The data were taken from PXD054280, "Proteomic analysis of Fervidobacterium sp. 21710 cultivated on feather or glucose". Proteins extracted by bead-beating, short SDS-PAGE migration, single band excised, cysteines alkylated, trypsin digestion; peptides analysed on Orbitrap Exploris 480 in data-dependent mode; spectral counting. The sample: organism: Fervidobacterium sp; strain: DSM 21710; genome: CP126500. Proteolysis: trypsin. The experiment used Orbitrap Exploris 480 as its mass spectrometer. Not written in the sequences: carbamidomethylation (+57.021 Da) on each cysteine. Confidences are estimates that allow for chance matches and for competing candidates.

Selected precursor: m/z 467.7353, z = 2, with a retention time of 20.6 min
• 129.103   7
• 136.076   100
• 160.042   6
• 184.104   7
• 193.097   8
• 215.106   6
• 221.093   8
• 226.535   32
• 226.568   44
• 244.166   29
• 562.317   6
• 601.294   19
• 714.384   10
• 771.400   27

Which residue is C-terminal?
Lysine, K.

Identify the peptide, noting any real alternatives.
YGINENPK - 0.99

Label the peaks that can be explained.
y1-H2O at 129.103 | imm Y at 136.076 | a2 at 193.097 | b2 at 221.093 | y2 at 244.166 | y5 at 601.294 | y6 at 714.384 | y7 at 771.400

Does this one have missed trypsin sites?
None were missed.